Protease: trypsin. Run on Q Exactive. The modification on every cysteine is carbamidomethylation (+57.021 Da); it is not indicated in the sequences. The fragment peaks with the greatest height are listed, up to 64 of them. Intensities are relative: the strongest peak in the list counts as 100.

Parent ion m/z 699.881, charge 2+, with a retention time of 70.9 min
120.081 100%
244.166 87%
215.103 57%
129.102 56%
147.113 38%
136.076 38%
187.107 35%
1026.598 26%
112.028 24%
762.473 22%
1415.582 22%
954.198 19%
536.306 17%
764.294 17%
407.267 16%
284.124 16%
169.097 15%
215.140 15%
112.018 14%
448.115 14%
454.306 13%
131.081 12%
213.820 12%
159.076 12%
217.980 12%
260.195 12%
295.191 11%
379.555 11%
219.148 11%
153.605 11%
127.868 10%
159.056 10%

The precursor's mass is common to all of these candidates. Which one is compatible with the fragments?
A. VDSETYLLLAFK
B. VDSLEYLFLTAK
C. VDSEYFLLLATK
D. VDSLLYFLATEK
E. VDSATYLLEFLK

Option E. Matched b and y fragment ions: 2 for A, 2 for B, 2 for C, 2 for D and 7 for E.

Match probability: 99%
Peaks accounted for: 147.113 = y1 +K | 260.195 = y2 +L | 407.267 = y3 +F | 536.306 = y4 +E | 762.473 = y6 +LL | 1026.598 = y8 +TY | 215.103 = b2 +VD | 129.102 = y1-18 | 284.124 = b3-18 | 187.107 = a2 | 131.081 = int. SA-28 | 159.076 = int. SA | 120.081 = imm F | 136.076 = imm Y